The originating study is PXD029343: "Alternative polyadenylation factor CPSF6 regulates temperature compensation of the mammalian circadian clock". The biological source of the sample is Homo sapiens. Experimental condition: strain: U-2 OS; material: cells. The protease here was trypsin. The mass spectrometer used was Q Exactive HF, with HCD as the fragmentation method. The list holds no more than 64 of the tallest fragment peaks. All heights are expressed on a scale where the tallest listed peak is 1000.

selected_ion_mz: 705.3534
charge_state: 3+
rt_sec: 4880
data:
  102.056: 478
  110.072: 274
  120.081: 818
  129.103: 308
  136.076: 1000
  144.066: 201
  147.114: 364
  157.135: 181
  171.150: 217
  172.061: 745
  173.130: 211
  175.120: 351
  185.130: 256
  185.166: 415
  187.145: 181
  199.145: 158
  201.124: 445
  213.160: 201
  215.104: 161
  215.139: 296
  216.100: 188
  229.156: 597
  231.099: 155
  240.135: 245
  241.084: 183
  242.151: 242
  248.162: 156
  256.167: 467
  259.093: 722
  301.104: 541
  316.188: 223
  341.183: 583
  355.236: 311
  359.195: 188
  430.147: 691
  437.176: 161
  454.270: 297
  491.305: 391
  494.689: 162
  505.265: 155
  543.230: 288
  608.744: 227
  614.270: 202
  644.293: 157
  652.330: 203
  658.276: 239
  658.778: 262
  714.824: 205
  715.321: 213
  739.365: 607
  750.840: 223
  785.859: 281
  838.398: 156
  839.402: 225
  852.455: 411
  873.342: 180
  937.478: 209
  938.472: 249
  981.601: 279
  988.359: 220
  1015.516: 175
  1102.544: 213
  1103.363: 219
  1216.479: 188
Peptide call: VDVGGSEPASLSYLSFEGATK
Reliability: high, 99%
Molecular formula: C93H144N22O34
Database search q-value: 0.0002
From protein: Exosome complex component RRP40 (EXOSC3, Q9NQT5)
Taxon: Homo sapiens
Observed mass: 2113.038 Da
Peak identities: 147.114 y1, 248.162 y2, 505.265 y5, 652.330 y6, 739.365 y7, 852.455 y8, 1015.516 y9, 1102.544 y10, 215.104 b2, 644.293 b7, 129.103 y1-H2O, 359.195 y4-NH3, 102.056 E immonium, 120.081 F immonium, 136.076 Y immonium